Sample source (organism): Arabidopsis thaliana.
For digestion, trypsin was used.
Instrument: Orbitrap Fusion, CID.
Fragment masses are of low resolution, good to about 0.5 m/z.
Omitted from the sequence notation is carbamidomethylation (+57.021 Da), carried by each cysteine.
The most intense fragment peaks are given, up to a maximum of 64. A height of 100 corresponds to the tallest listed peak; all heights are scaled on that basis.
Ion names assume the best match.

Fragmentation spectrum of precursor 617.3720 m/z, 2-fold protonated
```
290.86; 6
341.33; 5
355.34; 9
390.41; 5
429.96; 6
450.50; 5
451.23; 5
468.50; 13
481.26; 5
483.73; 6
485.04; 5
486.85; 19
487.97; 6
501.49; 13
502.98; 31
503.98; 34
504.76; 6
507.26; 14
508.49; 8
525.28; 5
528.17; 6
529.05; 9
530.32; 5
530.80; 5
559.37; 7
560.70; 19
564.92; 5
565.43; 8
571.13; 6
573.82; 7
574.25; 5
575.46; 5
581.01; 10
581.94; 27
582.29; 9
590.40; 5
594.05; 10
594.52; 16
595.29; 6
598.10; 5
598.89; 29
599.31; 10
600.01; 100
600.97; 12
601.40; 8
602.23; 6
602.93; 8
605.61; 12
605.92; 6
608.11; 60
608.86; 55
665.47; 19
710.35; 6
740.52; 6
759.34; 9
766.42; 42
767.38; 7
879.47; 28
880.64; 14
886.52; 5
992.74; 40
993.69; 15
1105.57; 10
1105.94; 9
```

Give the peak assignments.
507.26  y5
594.52  y6
665.47  y7
766.42  y8
879.47  y9
992.74  y10
1105.57  y11
355.34  b3
468.50  b4
451.23  b4-NH3
710.35  b7-NH3
608.11  parent-H2O++
880.64  y9 isotope
993.69  y10 isotope

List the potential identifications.
KIILTASGGAFR, probability 0.99